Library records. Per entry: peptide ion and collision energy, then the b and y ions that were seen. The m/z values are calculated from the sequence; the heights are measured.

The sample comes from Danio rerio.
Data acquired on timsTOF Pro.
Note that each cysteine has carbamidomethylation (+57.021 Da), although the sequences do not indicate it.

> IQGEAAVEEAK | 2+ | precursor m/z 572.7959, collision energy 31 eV
218.150[170] y2
242.150[155] b2
299.171[267] b3
347.193[317] y3
428.214[170] b4
476.235[999] y4
499.251[94] b5
570.288[112] b6
575.304[245] y5
646.341[325] y6
669.357[155] b7
717.378[274] y7
798.399[32] b8
846.420[177] y8
903.442[599] y9
927.442[133] b9
998.479[69] b10
1031.500[130] y10

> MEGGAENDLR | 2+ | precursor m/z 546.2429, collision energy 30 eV
261.090[120] b2
288.203[120] y2
318.112[136] b3
375.133[202] b4
403.230[153] y3
446.170[106] b5
517.273[269] y4
646.315[73] y5
717.353[239] y6
774.374[183] y7
804.283[120] b8
831.396[999] y8
960.438[193] y9

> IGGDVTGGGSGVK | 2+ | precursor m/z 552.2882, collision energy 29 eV
303.203[324] y3
343.161[500] b4
390.235[122] y4
442.230[446] b5
504.278[446] y6
543.277[999] b6
561.299[554] y7
662.347[378] y8
761.415[472] y9
858.395[122] b11
876.442[567] y10
933.464[648] y11
990.485[580] y12

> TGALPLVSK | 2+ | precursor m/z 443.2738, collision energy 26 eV
230.114[282] b3
234.145[384] y2
333.213[455] y3
440.250[327] b5
446.297[295] y4
543.350[999] y5
553.334[128] b6
656.434[480] y6
727.471[340] y7
784.493[563] y8

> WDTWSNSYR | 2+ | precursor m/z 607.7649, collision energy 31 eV
302.114[280] b2
338.182[146] y2
403.161[302] b3
425.214[255] y3
539.257[193] y4
589.241[25] b4
626.289[999] y5
812.369[221] y6
913.416[67] y7
1028.443[206] y8

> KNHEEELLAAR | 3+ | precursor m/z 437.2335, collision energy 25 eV
243.145[196] b2
246.156[152] y2
255.127[266] b4^2
317.193[788] y3
319.648[170] b5^2
380.204[266] b3
384.170[692] b6^2
430.277[999] y4
440.712[311] b7^2
509.247[155] b4
534.278[278] y9^2
543.361[629] y5
591.299[104] y10^2
638.289[170] b5
672.404[237] y6
767.332[181] b6
801.446[159] y7
880.416[67] b7
930.489[159] y8

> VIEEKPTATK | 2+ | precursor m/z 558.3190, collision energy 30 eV
342.202[666] b3
420.245[577] y4
471.245[563] b4
517.298[999] y5
645.393[666] y6
774.436[115] y7
797.440[282] b7
868.477[282] b8
903.478[768] y8
969.525[141] b9
1016.562[141] y9

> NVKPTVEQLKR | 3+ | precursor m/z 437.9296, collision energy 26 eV
303.214[560] y2
337.203[560] y5^2
416.298[146] y3
485.788[999] y8^2
540.314[317] b5
544.357[110] y4
549.835[658] y9^2
639.382[146] b6
673.399[646] y5
768.425[146] b7
772.468[317] y6
873.515[110] y7
970.568[329] y8

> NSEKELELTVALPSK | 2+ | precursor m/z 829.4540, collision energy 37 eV
202.082[111] b2
234.145[391] y2
331.125[242] b3
331.198[999] y3
444.282[366] y4
459.220[336] b4
515.319[264] y5
588.262[204] b5
614.387[349] y6
701.346[102] b6
715.435[98] y7
828.519[230] y8
830.389[153] b7
943.473[196] b8
957.562[98] y9
1044.521[47] b9
1070.646[51] y10
1143.589[136] b10
1327.710[162] b12
1327.783[166] y12

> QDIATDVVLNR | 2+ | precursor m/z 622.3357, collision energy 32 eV
244.093[176] b2
289.162[98] y2
357.177[144] b3
402.246[394] y3
428.214[406] b4
501.314[710] y4
529.262[148] b5
600.383[507] y5
644.289[172] b6
715.410[699] y6
743.357[39] b7
816.457[823] y7
842.425[148] b8
887.495[999] y8
1000.579[539] y9
1115.605[105] y10